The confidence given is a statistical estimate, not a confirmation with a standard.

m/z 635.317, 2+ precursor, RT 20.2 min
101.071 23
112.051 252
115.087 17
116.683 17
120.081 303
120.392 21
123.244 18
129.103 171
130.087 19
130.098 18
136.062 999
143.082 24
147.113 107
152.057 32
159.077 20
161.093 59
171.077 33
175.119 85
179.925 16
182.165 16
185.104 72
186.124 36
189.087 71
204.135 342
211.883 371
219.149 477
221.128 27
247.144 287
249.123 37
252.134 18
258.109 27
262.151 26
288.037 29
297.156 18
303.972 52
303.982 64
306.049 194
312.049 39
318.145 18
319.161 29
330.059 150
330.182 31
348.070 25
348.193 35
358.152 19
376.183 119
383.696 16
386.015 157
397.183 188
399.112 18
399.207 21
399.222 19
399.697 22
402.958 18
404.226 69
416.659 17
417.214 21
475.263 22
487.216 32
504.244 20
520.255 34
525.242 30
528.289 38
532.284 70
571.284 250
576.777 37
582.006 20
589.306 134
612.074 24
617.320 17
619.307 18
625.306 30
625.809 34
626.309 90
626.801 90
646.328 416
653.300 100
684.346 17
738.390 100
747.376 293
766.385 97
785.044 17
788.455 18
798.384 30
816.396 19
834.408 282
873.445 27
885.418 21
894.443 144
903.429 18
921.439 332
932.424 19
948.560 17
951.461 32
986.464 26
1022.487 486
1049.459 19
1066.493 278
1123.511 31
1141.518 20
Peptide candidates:
1. (fo)-RPDQQLQGDGK	likely
Peak assignments:
mz,ion
101.071,imm Q
129.103,y1-H2O
130.087,y1-NH3
147.113,y1
185.104,b1
186.124,y2-H2O
204.135,y2
318.145,b5-H2O(2+)
319.161,y3
376.183,y4
383.696,b6(2+)
397.183,b3
487.216,y5-NH3
504.244,y5
525.242,b4
617.320,y6
625.306,a5
626.309,precursor-H2O(2+)
626.801,precursor-NH3(2+)
653.300,b5
738.390,a6
766.385,b6
873.445,y8
894.443,b7
951.461,b8
1049.459,b9-NH3
1066.493,b9
1123.511,b10

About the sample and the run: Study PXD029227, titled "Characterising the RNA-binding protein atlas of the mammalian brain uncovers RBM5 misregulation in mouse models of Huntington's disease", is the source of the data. The sample was sourced from Mus musculus. Conditions of this sample: material: brain hemisphere dissociated cells; genotype: wild type (R6/2 littermate); treatment: UV cross-linked (254 nm); extract: oligo(dT) pull-down of RNA-bound peptides; method: Q Exactive HF, C18 nanoLC, DDA. Digestion was done with trypsin. Fragmentation type: HCD.